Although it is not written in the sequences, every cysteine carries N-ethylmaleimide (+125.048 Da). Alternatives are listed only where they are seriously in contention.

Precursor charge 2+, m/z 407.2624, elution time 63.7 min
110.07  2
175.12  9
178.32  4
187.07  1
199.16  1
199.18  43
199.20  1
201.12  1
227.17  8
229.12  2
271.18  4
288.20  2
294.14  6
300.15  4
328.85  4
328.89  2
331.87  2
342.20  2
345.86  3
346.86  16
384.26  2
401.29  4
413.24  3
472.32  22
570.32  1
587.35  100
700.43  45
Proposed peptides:
#1 LLDALLR	0.45
#2 ILDALLR	0.45
Observed mass: 812.510 Da
Matched peaks (first sequence):
587.35  y5+
700.43  y6+
199.18  a2+
472.32  y4+
175.12  y1+
227.17  b2+
271.18  y2-NH3+
300.15  internal LDA
401.29  y3+
413.24  b4+
342.20  b3+
288.20  y2+
229.12  internal LD
384.26  y3-NH3+
201.12  internal LD-CO
570.32  y5-NH3+
187.07  internal DA

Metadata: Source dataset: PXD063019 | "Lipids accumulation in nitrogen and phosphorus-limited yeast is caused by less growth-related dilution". Species in the dataset: Yarrowia lipolytica and Rhodotorula toruloides. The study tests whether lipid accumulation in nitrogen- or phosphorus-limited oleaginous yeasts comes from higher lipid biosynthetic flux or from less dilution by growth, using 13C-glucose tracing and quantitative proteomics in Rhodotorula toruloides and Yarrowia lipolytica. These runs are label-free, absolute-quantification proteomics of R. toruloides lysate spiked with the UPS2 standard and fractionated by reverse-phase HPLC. Experimental condition: strain: IFO0880; material: cells; method: label-free data-dependent acquisition, Orbitrap Fusion Lumos. Proteolysis was carried out with trypsin. MS2 fragmentation method: HCD.